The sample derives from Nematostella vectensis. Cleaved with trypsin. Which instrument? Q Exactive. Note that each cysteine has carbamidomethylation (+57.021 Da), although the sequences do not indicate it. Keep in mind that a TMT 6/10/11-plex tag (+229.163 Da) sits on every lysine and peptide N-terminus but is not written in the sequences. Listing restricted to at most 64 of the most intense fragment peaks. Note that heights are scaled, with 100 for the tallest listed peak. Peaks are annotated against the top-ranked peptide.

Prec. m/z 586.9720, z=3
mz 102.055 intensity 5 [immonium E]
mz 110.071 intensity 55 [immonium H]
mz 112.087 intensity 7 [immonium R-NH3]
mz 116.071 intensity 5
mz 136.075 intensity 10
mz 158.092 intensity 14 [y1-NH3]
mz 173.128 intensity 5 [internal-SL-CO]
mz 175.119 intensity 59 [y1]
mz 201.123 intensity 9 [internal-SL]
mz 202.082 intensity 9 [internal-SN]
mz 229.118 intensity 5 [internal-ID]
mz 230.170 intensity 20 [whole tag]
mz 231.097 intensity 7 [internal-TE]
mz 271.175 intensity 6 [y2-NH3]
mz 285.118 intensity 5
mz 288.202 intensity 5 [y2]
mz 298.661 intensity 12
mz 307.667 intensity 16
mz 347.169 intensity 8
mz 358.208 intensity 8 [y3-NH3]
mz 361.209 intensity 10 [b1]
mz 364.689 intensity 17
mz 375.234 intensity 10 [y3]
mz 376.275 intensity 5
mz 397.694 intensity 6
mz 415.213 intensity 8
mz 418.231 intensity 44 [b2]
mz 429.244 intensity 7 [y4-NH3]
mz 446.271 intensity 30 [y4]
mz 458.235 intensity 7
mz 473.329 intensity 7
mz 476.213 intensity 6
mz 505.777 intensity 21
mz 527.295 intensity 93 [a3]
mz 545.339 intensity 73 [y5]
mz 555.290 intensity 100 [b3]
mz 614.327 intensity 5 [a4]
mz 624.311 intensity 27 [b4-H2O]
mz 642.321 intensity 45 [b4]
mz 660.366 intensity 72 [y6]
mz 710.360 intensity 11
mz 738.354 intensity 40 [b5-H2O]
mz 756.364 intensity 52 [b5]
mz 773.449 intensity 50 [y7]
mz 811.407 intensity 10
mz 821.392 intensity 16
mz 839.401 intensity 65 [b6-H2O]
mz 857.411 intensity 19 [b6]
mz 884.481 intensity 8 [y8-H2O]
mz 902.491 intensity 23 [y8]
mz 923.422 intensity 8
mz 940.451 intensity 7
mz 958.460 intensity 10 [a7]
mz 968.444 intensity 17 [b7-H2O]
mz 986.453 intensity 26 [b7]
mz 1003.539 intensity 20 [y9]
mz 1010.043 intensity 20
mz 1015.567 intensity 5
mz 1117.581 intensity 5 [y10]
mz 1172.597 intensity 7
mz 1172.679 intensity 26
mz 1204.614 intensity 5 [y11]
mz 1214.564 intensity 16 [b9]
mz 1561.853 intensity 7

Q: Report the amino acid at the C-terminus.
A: R, arginine.

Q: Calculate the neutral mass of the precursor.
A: It is 1757.894 Da, since (m/z − 1.00728) × 3 gives that value.

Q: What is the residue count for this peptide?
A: The peptide has 14 residues.

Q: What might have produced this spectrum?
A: MGHSNTEIDVASLR
Assignment confidence: confident
Other possibilities: n/a